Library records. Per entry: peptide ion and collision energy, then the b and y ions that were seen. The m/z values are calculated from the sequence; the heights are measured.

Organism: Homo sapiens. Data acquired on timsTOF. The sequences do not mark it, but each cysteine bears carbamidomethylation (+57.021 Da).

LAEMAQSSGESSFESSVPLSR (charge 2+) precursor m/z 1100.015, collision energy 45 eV
[644.307,100] (b6)
[1091.467,74] (b11)
[658.388,62] (y6)
[1178.499,45] (b12)
[516.249,14] (b5)

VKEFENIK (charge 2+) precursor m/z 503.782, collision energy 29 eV
[504.282,100] (b4)
[503.282,82] (y4)
[633.324,61] (b5)
[260.197,60] (y2)
[650.351,60] (y5)
[747.367,57] (b6)
[860.451,35] (b7)
[779.393,30] (y6)

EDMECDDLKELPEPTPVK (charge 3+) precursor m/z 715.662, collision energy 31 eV
[541.334,100] (y5)
[689.779,100] (b11++)
[505.160,98] (b4)
[820.914,97] (y14++)
[1008.469,91] (y17++)
[384.219,90] (y7++)
[343.234,90] (y3)
[885.435,90] (y15++)
[568.715,86] (b9++)
[950.955,86] (y16++)
[633.237,86] (b10++)
[569.329,81] (y10++)
[767.430,70] (y7)
[895.244,47] (b7)
[1378.550,35] (b11)
[1136.423,34] (b9)
[880.514,30] (y8)
[670.377,25] (y6)
[1265.466,22] (b10)
[1009.556,22] (y9)

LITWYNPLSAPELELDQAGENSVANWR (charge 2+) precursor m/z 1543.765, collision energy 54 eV
[791.409,100] (b6)
[1032.486,63] (y9)
[1159.615,55] (b10)
[1001.545,48] (b8)
[1459.692,45] (y13)
[677.366,43] (b5)
[1088.578,31] (b9)

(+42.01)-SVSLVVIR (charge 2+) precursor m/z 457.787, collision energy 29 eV
[599.424,100] (y5)
[686.456,73] (y6)
[486.340,72] (y4)
[785.524,72] (y7)
[627.371,61] (b6)
[288.203,60] (y2)
[740.455,45] (b7)

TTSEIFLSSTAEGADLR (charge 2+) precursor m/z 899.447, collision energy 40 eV
[531.289,100] (y5)
[288.203,61] (y2)
[792.414,60] (b7)
[832.416,59] (y8)
[1119.564,48] (y11)
[879.446,45] (b8)
[679.330,40] (b6)
[532.261,35] (b5)
[660.331,33] (y6)
[419.177,31] (b4)
[1006.480,31] (y10)
[1266.632,27] (y12)
[1267.605,26] (b12)
[1510.691,20] (b15)
[919.448,17] (y9)

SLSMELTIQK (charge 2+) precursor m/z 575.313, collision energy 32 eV
[949.502,100] (y8)
[731.430,77] (y6)
[388.255,52] (y3)
[275.171,42] (y2)
[762.370,37] (b7)
[602.387,37] (y5)
[548.238,32] (b5)
[489.303,32] (y4)
[288.155,20] (b3)
[862.470,20] (y7)
[1062.586,19] (y9)

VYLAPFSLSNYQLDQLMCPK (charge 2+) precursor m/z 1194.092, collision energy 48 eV
[1409.655,100] (y11)
[263.139,85] (b2)
[891.406,78] (y7)
[535.237,61] (y4)
[376.223,59] (b3)
[447.260,50] (b4)
[648.321,46] (y5)
[1004.490,44] (y8)
[544.313,39] (b5)
[691.381,38] (b6)
[776.379,38] (y6)
[778.413,38] (b7)
[244.166,37] (y2)
[404.196,37] (y3)
[891.497,28] (b8)
[1132.549,21] (y9)

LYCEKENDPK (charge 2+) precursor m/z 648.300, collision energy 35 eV
[823.365,100] (b6)
[277.155,94] (b2)
[602.278,90] (y5)
[1182.510,70] (y9)
[566.228,64] (b4)
[730.373,63] (y6)
[437.185,60] (b3)
[244.166,57] (y2)
[1052.435,54] (b8)
[359.193,53] (y3)
[694.323,52] (b5)
[937.408,45] (b7)
[859.416,40] (y7)
[473.235,35] (y4)
[1019.446,25] (y8)